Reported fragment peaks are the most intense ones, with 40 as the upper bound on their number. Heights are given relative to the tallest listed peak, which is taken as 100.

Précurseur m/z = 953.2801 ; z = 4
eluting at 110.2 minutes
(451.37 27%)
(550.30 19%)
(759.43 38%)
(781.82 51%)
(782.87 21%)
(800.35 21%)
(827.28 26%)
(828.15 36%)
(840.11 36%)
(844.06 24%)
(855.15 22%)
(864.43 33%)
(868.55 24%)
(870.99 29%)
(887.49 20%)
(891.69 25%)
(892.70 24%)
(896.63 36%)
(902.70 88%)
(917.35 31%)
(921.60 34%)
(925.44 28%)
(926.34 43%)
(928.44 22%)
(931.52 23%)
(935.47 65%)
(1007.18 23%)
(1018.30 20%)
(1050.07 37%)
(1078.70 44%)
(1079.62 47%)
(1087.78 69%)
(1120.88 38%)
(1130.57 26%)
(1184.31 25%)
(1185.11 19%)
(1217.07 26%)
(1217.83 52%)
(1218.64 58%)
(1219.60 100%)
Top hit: [TMTpro]-GMGEAVQEFVDK[TMTpro]EEK[TMTpro]DAIEELVK[TMTpro]
Assignment confidence: secure
Chemical formula: C144[13C]28H281N31[15N]8O53S | Calculated monoisotopic mass: 3809.0915 Da | Mass error: -0.0 ppm | Share of listed intensity explained: 33% | Bonds covered: 9 of 22 | Species: Homo sapiens | Observed mass: 3809.091 Da
Labelled peaks: 451.37 (y1), 550.30 (y2 or b3), 781.82 (y12^3+), 827.28 (y9^2+), 864.43 (b15^3+), 891.69 (y10^2+), 921.60 (y5), 926.34 (b17^3+), 1007.18 (b19^3+), 1050.07 (b20^3+), 1079.62 (b14^2+), 1087.78 (y20^3+ or b21^3+), 1120.88 (b22^3+)

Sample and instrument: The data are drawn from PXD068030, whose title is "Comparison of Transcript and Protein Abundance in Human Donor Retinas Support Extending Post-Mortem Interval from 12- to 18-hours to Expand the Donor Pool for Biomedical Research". The sample material stems from Homo sapiens. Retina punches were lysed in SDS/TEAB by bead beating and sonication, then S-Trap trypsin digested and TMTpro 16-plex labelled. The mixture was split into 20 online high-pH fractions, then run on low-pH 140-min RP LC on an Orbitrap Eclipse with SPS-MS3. The peptides come from proteins digested with trypsin. The instrument was Orbitrap Eclipse, and the fragmentation method was CID. MS2 resolution: low (0.5 m/z tolerance).